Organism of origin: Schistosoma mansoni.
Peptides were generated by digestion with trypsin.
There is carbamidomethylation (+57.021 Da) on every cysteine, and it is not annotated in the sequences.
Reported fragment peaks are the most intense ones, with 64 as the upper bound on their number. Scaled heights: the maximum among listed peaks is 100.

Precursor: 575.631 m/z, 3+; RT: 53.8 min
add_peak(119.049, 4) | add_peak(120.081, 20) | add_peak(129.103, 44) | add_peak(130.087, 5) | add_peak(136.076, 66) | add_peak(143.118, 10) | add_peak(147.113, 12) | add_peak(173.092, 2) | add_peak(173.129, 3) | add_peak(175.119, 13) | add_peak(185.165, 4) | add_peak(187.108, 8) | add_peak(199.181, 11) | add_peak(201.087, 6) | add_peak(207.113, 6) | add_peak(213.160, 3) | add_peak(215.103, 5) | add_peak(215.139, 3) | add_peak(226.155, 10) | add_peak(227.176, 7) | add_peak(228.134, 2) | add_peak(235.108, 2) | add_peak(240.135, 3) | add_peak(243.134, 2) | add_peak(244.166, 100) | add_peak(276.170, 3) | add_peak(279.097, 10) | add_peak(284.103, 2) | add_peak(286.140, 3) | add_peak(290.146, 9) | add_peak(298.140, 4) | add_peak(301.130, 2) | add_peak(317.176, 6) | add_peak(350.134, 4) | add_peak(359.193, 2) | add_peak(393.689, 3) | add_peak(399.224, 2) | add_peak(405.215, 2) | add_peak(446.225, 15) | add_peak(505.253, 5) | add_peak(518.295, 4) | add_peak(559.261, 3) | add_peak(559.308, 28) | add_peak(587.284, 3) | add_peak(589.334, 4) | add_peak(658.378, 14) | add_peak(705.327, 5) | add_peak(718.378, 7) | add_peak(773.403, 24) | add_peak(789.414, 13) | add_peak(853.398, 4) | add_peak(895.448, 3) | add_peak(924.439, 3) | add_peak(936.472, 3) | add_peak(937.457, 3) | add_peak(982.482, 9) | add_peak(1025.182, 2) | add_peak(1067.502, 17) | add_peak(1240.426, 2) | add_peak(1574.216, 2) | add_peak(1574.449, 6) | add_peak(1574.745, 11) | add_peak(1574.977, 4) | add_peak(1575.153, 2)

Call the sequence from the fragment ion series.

A neutral mass of 1723.871 Da follows from the precursor at m/z 575.631 with charge 3+.

y-ion ladder, read starting at the C-terminus, from H2O plus a proton (19.018):
y1 147.113: +128.095 = K
y2 244.166: +97.053 = P
y3 359.193: +115.027 = D
y4 446.225: +87.032 = S
y5 559.308: +113.083 = L/I
y6 658.378: +99.070 = V
y7 773.403: +115.025 = D
y8 936.472: +163.069 = Y
Remainder from the last y ion to MH+: 788.41 = an open gap

Reading from the N-terminal end, the b series starts at a proton (1.007):
b2 276.170: +275.163 = possibly F + K (order not shown)
b3 405.215: +129.045 = E
b4 518.295: +113.080 = L/I
b5 589.334: +71.039 = A
b6 718.378: +129.044 = E
b7 789.414: +71.036 = A
b9 1067.502: +278.088 = possibly D + Y, or M + M(+15.99) (order not shown)

What the steps support is [275.163 Da]ELAEAYDVLSDPK; they leave the rest open. Leu and Ile weigh the same, so both are written L.

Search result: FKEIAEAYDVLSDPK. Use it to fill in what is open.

The gap of 275.163 is FK, calculated 275.163.
Whole peptide: calculated 1723.867 Da, measured 1723.871.

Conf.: almost certain
Peaks accounted for: y1+ at 147.113, y2+ at 244.166, y3+ at 359.193, y4+ at 446.225, y5+ at 559.308, y6+ at 658.378, y7+ at 773.403, y8+ at 936.472, b2+ at 276.170, b3+ at 405.215, b4+ at 518.295, b5+ at 589.334, b6+ at 718.378, b7+ at 789.414, b9+ at 1067.502, y1-H2O+ at 129.103, y1-NH3+ at 130.087, y2-H2O+ at 226.155, y4-NH3++ at 215.103, internal AE-CO at 173.092, internal VL-CO at 185.165, internal AE at 201.087, internal AY-CO at 207.113, internal VL at 213.160, internal EI-CO at 215.139, internal AY at 235.108, internal EI at 243.134, internal YD at 279.097, internal AYD at 350.134, Imm-F at 120.081, Imm-Y at 136.076